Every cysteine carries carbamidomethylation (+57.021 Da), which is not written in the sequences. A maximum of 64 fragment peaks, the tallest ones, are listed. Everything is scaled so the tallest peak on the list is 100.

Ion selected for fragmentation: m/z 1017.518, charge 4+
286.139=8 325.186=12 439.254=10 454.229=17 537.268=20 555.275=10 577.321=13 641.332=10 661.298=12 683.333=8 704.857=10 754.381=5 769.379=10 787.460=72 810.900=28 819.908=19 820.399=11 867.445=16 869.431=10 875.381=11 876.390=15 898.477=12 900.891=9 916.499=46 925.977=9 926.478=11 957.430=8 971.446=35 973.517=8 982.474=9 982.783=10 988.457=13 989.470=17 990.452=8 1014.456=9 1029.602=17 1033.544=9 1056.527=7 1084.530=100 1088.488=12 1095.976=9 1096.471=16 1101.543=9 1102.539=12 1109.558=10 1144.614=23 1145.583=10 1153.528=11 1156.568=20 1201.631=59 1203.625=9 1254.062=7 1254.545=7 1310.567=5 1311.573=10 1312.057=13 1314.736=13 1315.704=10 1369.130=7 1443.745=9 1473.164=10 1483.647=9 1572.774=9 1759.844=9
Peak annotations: 577.321 y5; 787.460 y7 +PL; 916.499 y8 +E; 1029.602 y9 +I; 1144.614 y10 +D; 1201.631 y11 +G; 1314.736 y12 +L; 1443.745 y13 +E; 1572.774 y14 +E; 971.446 b8; 1084.530 b9 +I; 704.857 b12^2+ +PNL; 769.379 b13^2+ +E; 819.908 b14^2+ +T; 925.977 b16^2+ +LV; 898.477 y8-H2O; 810.900 b14-H2O^2+; 867.445 b15-H2O^2+; 973.517 b17-H2O^2+; 1109.558 b20-H2O^2+; 286.139 int(LGD); 325.186 int(IPN); 454.229 int(PNLE); 555.275 int(PNLET); 926.478 b16^2+ isotope
Candidate peptides: {"IGEHLEEYIPNLETLVLTGNQMEELGDIEPLSTLEK": "90%"}
Formula: C179H288N42O63S
Calculated mass: 4066.0344 Da
Protein match: Probable U2 small nuclear ribonucleoprotein A' (PSYICH_LOCUS12571, A0A9P0D2K6)
Position in protein: 116-151
Species: Psylliodes chrysocephalus
Precursor neutral mass: 4066.043 Da

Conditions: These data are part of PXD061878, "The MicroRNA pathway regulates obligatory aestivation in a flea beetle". The sample comes from Psylliodes chrysocephalus. Sample details: material: whole body, adult females (pool of 4). Protein digestion was performed with trypsin. Which instrument and fragmentation? Q Exactive and HCD.